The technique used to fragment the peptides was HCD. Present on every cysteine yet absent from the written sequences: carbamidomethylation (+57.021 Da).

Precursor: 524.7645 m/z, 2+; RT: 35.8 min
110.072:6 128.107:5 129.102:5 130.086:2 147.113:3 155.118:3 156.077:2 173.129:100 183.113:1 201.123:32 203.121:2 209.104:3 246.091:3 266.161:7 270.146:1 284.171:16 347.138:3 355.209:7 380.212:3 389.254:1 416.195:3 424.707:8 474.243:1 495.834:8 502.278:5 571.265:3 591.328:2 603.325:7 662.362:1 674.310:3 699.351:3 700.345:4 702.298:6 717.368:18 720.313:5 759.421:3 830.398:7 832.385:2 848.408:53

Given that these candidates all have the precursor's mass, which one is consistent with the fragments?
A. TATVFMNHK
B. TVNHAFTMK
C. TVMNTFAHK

Candidate C.

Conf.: high
Explained peaks: 173.13 a2 | 848.41 y7 | 201.12 b2 | 717.37 y6 | 284.17 y2 | 424.71 y7^2 | 603.33 y5 | 266.16 y2-H2O | 830.40 y7-H2O | 355.21 y3 | 110.07 Imm-H | 129.10 y1-H2O | 502.28 y4 | 700.35 y6-NH3 | 699.35 y6-H2O | 246.09 int. MN | 209.10 int. AH | 147.11 y1 | 347.14 int. MNT | 416.20 y7-NH3^2 | 130.09 y1-NH3 | 474.24 y8^2 | 183.11 b2-H2O